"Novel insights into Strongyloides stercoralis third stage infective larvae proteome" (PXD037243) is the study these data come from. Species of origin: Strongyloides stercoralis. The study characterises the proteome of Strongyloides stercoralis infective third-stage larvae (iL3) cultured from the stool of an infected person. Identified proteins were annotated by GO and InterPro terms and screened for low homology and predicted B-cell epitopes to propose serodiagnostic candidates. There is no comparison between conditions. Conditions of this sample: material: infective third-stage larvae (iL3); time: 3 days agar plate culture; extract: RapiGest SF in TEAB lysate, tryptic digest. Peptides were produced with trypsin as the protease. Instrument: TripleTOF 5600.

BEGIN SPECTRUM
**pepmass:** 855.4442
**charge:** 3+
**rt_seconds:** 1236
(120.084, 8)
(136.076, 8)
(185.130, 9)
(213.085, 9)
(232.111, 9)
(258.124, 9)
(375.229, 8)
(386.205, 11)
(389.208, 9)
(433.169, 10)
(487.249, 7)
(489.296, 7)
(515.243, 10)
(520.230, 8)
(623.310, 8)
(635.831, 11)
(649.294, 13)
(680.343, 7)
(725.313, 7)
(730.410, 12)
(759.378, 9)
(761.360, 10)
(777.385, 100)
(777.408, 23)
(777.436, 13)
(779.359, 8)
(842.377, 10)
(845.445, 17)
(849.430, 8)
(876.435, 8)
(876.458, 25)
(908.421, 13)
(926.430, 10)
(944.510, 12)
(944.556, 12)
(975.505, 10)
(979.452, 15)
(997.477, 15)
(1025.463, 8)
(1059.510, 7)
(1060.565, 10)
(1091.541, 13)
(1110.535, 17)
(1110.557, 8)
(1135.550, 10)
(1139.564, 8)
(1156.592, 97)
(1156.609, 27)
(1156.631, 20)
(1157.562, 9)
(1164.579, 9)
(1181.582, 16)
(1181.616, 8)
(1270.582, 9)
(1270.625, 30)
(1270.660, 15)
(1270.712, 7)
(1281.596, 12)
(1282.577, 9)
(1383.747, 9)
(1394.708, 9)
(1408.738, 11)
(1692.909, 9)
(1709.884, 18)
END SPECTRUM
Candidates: {"ETYGSQIFALAINPDVDQLNSLR": "99%"}
Mods: none | Elemental formula: C113H178N30O38 | Calculated monoisotopic mass: 2563.2918 Da | Matched intensity: 40% | Backbone bonds with an ion: 11 of 22 | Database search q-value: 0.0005 | Neutral mass: 2563.311 Da | Stretches of unproven order: E1-I7, P14-D15, Q18-N20, S21-R23
Labelled peaks: 1156.59 = y10+, 1270.63 = y11+, 845.45 = y7+, 1181.58 = b11+, 997.48 = b9+, 979.45 = b9-H2O+, 908.42 = b8-H2O+, 730.41 = y6+, 944.51 = y8+, 1408.74 = b13+, 386.21 = internal-GSQI, 635.83 = y11++, 926.43 = b8+, 761.36 = b7-H2O+, 433.17 = b4-H2O+, 1164.58 = b11-NH3+, 213.09 = b2-H2O+, 1383.75 = y12+, 779.36 = b7+, 136.08 = Imm-Y, 1110.56 = b10+, 1139.56 = y10-NH3+, 849.43 = prec-H2O+++, 375.23 = y3+